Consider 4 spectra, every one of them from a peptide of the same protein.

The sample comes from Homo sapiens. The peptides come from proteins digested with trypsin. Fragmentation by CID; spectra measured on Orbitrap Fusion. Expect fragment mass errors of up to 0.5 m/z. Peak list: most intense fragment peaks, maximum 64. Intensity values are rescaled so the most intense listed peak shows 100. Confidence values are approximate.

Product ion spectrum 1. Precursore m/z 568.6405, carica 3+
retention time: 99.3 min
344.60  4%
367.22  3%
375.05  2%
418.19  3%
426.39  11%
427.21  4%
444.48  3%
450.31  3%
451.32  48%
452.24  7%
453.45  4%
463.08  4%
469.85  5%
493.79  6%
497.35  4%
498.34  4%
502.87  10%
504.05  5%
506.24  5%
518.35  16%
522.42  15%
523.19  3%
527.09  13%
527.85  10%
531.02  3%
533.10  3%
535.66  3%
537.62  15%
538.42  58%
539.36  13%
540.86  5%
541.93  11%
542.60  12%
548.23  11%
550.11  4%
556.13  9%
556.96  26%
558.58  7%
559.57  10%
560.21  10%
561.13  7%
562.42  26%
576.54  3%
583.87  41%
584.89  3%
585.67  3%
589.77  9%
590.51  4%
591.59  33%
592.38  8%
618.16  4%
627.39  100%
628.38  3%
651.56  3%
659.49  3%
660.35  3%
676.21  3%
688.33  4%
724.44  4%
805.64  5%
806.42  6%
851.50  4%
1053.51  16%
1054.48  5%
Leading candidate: (tmtpro)-GGGDPYSDLSK(tmtpro) - very strong, 99%
Interpreted peaks: 451.32 (y1 +K(tmtpro)); 538.42 (y2 +S); 651.56 (y3 +L); 591.59 (b4); 688.33 (b5 +P); 851.50 (b6 +Y); 426.39 (b6 2+); 1053.51 (b8 +SD); 527.09 (b8 2+); 583.87 (b9 2+ +L); 627.39 (b10 2+ +S); 518.35 (b8-H2O 2+); 452.24 (y1 13C); 539.36 (y2 13C); 1054.48 (b8 13C)

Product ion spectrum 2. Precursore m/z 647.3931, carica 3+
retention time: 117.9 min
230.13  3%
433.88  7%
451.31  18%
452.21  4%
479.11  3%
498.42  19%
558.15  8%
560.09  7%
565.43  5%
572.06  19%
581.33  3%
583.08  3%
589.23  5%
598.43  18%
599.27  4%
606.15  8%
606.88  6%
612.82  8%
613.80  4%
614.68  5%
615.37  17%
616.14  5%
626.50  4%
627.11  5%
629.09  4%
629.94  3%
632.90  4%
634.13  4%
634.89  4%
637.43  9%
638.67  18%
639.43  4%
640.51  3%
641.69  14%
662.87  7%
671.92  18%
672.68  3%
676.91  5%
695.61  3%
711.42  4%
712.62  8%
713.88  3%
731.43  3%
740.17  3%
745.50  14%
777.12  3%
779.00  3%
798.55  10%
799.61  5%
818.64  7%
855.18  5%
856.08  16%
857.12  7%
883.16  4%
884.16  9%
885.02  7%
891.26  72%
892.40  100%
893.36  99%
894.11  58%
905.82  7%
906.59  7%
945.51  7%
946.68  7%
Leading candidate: (tmtpro)-K(tmtpro)EEFSLFK(tmtpro) - very strong, 99%
Interpreted peaks: 451.31 (y1 +K(tmtpro)); 598.43 (y2 +F); 711.42 (y3 +L); 798.55 (y4 +S); 945.51 (y5 +F); 498.42 (b3 2+ +(tmtpro)-K(tmtpro)EE); 572.06 (b4 2+ +F); 615.37 (b5 2+ +S); 671.92 (b6 2+ +L); 745.50 (b7 2+ +F); 641.69 (p-H2O 3+); 452.21 (y1 13C); 599.27 (y2 13C); 799.61 (y4 13C)

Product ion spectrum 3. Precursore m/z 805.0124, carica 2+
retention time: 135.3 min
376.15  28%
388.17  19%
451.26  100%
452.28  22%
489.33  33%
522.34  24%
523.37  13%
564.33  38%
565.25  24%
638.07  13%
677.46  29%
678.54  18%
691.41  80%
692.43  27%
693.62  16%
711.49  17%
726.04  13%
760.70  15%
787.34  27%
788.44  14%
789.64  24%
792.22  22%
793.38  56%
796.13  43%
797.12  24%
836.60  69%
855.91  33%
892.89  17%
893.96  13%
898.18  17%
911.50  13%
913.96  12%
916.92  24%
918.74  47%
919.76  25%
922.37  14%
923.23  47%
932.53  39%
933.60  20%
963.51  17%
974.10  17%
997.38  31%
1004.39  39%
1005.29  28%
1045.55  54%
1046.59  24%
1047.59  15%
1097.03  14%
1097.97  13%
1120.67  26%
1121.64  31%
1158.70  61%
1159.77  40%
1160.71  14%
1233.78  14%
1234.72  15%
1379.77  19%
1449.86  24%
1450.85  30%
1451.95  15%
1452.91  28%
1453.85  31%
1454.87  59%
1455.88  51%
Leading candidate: (tmtpro)-ALSDLQLIK(tmtpro) - very strong, 99%
Interpreted peaks: 451.26 (y1 +K(tmtpro)); 564.33 (y2 +I); 677.46 (y3 +L); 918.74 (y5 +LQ); 1120.67 (y7 +SD); 1233.78 (y8 +L); 376.15 (b1 +(tmtpro)-A); 489.33 (b2 +L); 691.41 (b4 +SD); 932.53 (b6 +LQ); 1045.55 (b7 +L); 1158.70 (b8 +I); 796.13 (p-H2O 2+); 452.28 (y1 13C); 692.43 (b4 13C); 919.76 (y5 13C); 933.60 (b6 13C); 1046.59 (b7 13C); 1159.77 (b8 13C)

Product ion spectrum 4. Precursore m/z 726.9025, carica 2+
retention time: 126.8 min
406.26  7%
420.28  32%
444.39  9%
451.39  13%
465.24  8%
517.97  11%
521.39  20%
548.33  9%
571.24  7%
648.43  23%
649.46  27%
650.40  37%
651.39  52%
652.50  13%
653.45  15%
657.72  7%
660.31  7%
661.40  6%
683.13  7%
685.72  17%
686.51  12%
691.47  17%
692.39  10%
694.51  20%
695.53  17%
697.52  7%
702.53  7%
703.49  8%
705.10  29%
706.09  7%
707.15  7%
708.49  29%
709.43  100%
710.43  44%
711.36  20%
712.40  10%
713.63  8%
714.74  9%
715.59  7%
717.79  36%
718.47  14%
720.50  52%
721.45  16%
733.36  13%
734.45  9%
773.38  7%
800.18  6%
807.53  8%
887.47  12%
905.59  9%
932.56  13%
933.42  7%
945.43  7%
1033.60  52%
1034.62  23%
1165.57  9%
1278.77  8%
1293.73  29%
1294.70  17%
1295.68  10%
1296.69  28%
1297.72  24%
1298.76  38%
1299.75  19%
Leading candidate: (tmtpro)-DTPDATFLLR - very strong, 99%
Interpreted peaks: 548.33 (y4); 649.46 (y5 +T); 720.50 (y6 +A); 932.56 (y8 +PD); 1033.60 (y9 +T); 420.28 (b1 +(tmtpro)-D); 521.39 (b2 +T); 733.36 (b4 +PD); 905.59 (b6 +AT); 1165.57 (b8 +FL); 1278.77 (b9 +L); 702.53 (y6-H2O); 703.49 (y6-NH3); 887.47 (b6-H2O); 717.79 (p-H2O 2+); 721.45 (y6 13C); 933.42 (y8 13C); 1034.62 (y9 13C)

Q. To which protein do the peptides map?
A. Metal transporter CNNM3 (CNNM3, Q8NE01).

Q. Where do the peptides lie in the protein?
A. DTPDATFLLR (56-65), GGGDPYSDLSK (296-306), KEEFSLFK (475-482), ALSDLQLIK (632-640).

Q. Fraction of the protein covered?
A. 38/707 residues (5%).